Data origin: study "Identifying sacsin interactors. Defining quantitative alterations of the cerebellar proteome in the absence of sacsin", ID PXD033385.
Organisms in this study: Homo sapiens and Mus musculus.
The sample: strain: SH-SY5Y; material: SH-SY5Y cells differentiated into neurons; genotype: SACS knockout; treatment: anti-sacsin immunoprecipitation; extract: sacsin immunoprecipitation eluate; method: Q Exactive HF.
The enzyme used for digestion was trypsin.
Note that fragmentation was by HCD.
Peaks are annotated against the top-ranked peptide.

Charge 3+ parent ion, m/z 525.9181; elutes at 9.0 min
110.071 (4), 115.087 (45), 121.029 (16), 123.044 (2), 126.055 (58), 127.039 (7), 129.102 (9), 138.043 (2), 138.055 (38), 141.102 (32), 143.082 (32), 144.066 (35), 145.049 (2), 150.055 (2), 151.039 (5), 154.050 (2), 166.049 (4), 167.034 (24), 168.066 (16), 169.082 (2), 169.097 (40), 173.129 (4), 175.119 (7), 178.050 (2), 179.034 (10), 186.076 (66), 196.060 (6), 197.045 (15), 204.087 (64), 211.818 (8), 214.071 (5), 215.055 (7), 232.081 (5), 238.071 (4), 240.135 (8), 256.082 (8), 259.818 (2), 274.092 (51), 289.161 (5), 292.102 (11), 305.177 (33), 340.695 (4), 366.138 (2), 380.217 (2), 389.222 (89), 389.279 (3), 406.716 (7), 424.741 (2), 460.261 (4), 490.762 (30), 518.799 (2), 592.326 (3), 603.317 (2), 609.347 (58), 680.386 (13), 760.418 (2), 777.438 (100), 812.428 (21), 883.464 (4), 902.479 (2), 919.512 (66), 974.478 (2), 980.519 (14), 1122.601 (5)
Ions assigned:
175.119 → y1 +R
609.347 → y5
305.177 → y5(2+)
680.386 → y6 +A
340.695 → y6(2+)
777.438 → y7 +P
389.222 → y7(2+)
259.818 → y7(3+)
424.741 → y8(2+) +A
143.082 → b2 +AA
240.135 → b3 +P
592.326 → y5-NH3
760.418 → y7-NH3
380.217 → y7-H2O(2+)
115.087 → a2
138.055 → oxonium HexNAc fragment
144.066 → oxonium HexNAc fragment
168.066 → oxonium HexNAc-2H2O
186.076 → oxonium HexNAc-H2O
204.087 → oxonium HexNAc
274.092 → oxonium NeuAc-H2O
292.102 → oxonium NeuAc
366.138 → oxonium HexHexNAc
460.261 → Y0(2+)
919.512 → Y0
1122.601 → Y1
141.102 → int. AP-CO
169.097 → int. AP
110.071 → H immonium
Proposed sequence: AAPAPT(O-HexNAc1Hex1NeuAc1)HVR
Match confidence: 90%
Chemical formula: C65H106N16O29 | Mass error: +0.8 ppm | Explained intensity: 73% | Cleavages seen: 5 of 8 | Neutral mass: 1574.732 Da | Order not shown by the fragments: P5-V8